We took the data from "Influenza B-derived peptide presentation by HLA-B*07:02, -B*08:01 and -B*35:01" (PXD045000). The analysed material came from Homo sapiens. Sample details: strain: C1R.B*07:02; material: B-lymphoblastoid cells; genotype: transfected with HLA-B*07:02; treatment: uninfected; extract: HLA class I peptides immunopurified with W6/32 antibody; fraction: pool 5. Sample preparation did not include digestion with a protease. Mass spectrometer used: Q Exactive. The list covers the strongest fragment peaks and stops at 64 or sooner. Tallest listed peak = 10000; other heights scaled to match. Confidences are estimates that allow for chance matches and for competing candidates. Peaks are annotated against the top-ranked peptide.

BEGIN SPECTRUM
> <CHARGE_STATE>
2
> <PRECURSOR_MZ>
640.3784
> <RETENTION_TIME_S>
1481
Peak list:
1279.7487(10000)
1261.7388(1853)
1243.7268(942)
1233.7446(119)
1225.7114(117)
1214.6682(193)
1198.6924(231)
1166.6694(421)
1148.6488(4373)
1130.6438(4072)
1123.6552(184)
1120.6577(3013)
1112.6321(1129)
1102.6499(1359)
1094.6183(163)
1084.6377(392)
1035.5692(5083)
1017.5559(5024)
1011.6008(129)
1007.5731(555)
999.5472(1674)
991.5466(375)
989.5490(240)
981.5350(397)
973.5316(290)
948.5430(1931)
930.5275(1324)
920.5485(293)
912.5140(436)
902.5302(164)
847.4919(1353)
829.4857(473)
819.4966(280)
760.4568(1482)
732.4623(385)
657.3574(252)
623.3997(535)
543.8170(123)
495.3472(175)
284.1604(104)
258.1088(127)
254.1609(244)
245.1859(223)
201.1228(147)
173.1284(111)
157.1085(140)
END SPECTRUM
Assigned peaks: 173.1284 internal SI-CO, 201.1228 internal SI, 245.1859 y2, 254.1609 b2, 495.3472 b4, 623.3997 b5, 657.3574 y6, 732.4623 a6, 760.4568 b6, 819.4966 a7, 829.4857 b7-H2O, 847.4919 b7, 920.5485 a8, 930.5275 b8-H2O, 948.5430 b8, 1007.5731 a9, 1017.5559 b9-H2O, 1035.5692 b9, 1120.6577 a10, 1123.6552 y10, 1130.6438 b10-H2O, 1148.6488 b10, 1279.7487 parent
Top hit: RPKLQHSTSIL (prob. 0.99)
Mods: none; Calculated mass: 1278.7408 Da; Precursor mass error: +1.1 ppm; Matched intensity: 79%; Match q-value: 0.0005; Observed mass: 1278.742 Da; Residues the ladder does not order: K3-L4